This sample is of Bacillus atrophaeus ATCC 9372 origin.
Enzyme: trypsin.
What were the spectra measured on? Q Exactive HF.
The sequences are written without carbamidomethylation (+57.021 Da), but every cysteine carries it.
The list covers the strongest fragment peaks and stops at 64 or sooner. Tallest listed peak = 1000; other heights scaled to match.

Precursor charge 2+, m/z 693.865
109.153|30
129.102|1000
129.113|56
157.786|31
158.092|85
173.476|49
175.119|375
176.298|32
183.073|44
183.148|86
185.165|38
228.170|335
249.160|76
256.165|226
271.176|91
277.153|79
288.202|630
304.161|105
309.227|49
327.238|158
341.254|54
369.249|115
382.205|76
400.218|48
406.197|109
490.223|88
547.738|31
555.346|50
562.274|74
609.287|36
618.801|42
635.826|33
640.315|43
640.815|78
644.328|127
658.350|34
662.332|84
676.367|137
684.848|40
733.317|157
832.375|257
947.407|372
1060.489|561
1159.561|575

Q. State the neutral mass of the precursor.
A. It is 1385.715 Da, since (m/z − 1.00728) × 2 gives that value.

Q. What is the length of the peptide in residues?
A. 12 residues in total.

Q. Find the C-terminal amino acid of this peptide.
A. R, that is, arginine.

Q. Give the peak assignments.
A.
* 129.113 = Imm-R
* 158.092 = y1-NH3
* 175.119 = y1
* 228.170 = b2
* 304.161 = y2
* 309.227 = b3-H2O
* 327.238 = b3
* 341.254 = KVL internal
* 490.223 = y4
* 555.346 = b5
* 644.328 = y11^2
* 684.848 = precursor-H2O^2
* 733.317 = y6
* 832.375 = y7
* 947.407 = y8
* 1060.489 = y9
* 1159.561 = y10

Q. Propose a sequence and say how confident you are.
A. VKVLDVNEGEER (prob. 0.99)